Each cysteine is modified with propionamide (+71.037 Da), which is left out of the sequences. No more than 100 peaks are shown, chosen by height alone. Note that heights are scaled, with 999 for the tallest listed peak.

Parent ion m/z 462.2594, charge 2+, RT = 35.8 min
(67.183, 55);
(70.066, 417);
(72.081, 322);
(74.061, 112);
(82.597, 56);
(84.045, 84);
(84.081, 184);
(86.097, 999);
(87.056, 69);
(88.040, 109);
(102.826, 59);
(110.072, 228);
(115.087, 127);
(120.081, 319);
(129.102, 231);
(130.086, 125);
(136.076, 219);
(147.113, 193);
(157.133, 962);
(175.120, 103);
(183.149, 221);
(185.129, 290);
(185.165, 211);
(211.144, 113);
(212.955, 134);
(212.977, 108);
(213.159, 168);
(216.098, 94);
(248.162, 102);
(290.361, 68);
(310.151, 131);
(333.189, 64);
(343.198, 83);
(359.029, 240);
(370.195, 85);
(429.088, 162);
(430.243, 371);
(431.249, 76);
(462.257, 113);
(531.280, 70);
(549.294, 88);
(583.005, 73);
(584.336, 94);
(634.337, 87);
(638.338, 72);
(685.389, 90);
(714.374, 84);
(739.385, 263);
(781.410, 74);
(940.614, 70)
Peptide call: ALTAHPWK, probability 0.98
Theoretical neutral mass: 922.5025 Da; Share of listed intensity explained: 56%; Cleavages seen: 5 of 7; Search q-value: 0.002; Protein match: Mitochondrial inner membrane protein Mpv17 (MPV17, Q2KIN6); Observed mass: 922.504 Da; Order not fixed by the main ion series: A1-L2, A4-H5
Peak labels:
m/z 70.066: imm(P)
m/z 74.061: imm(T)
m/z 84.081: imm(K-NH3)
m/z 86.097: imm(L/I)
m/z 110.072: imm(H)
m/z 129.102: y1-H2O
m/z 130.086: y1-NH3
m/z 147.113: y1
m/z 157.133: a2
m/z 185.129: b2
m/z 310.151: int(TAH)
m/z 333.189: y2
m/z 370.195: y6^2
m/z 430.243: y3
m/z 431.249: y3 M+1
m/z 462.257: parent^2
m/z 549.294: y4-H2O
m/z 638.338: y5
m/z 739.385: y6

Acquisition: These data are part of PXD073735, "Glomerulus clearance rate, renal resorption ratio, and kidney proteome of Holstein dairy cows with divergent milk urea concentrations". organism=Bos taurus. Sample conditions: strain: German Holstein; material: kidney cortex and medulla; medium: total mixed ration, 15% crude protein. Digestion of the proteins employed trypsin. The peptides were measured on Q Exactive HF.